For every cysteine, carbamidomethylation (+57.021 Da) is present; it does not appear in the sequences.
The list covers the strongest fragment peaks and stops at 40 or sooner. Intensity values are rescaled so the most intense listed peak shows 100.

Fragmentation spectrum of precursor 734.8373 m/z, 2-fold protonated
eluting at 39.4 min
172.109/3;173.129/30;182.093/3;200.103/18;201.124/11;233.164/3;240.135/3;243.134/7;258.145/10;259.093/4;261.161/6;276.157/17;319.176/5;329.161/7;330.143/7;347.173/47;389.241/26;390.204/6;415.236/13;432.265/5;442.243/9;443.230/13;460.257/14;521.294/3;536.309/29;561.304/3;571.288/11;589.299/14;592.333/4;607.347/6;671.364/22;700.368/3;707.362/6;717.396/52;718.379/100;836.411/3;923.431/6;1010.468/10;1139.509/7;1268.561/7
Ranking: {"SIEESSEDASSSIK": 0.99}
Formula: C58H97N15O29 | Error: +1.6 ppm | Matched intensity: 16% | Backbone bonds with an ion: 8 of 13 | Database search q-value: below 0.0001 | Observed mass: 1467.660 Da
Assigned peaks: 521.29 -> y5, 592.33 -> y6, 707.36 -> y7, 836.41 -> y8, 923.43 -> y9, 1010.47 -> y10, 1139.51 -> y11, 1268.56 -> y12, 201.12 -> b2, 173.13 -> a2

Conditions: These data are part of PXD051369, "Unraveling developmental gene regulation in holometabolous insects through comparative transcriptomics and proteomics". Sample from Bombyx mori. Recorded for this sample: material: whole animal; time: pupa, day 3 post-pupation; stage: pupa. Proteins were proteolysed with trypsin. MS/MS on Orbitrap Exploris 480, fragmentation by HCD.